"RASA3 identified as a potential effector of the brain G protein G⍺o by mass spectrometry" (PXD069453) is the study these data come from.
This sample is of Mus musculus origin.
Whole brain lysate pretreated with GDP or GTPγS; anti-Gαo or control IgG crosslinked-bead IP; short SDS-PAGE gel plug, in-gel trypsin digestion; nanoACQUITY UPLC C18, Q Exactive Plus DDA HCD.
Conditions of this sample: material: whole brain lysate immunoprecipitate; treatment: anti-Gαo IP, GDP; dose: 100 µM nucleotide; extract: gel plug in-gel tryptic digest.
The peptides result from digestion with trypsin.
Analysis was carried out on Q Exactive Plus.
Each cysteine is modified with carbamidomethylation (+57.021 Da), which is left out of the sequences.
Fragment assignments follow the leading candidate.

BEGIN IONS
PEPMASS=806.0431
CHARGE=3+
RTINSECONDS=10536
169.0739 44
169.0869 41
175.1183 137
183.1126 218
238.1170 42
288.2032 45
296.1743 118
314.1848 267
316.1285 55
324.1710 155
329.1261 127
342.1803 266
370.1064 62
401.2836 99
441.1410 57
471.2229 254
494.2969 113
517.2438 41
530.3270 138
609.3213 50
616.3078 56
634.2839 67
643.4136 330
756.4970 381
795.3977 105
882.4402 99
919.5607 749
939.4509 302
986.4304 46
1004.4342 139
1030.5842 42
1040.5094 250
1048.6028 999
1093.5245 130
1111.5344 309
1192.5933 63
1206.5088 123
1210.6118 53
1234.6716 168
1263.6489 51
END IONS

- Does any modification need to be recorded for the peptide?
  Modifications to report: none.

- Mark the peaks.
  1111.5344 -> y10, 939.4509 -> y8, 1040.5094 -> y9, 1004.4342 -> b10, 1093.5245 -> y10-H2O, 329.1261 -> b3-H2O, 1206.5088 -> b12, 494.2969 -> y4, 795.3977 -> y6, 882.4402 -> y7, 1192.5933 -> y11-H2O, 616.3078 -> b6, 1210.6118 -> y11, 1263.6489 -> y12-H2O, 609.3213 -> y5, 986.4304 -> b10-H2O, 517.2438 -> b5

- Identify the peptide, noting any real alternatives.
  VSCLGVTDDGMAVATGSWDSFLK [99%]

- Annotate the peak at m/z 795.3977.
  At m/z 795.3977: y6, corresponding to the last 6 residues (WDSFLK), charge 1+.

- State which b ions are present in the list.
  b5, b6, b10 and b12.

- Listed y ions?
  y4, y5, y6, y7, y8, y9, y10 and y11.

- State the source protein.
  Guanine nucleotide-binding protein G(I)/G(S)/G(T) subunit beta-2 (Gnb2, P62880), residues 315 to 337; number of other genes with the same peptide: 1.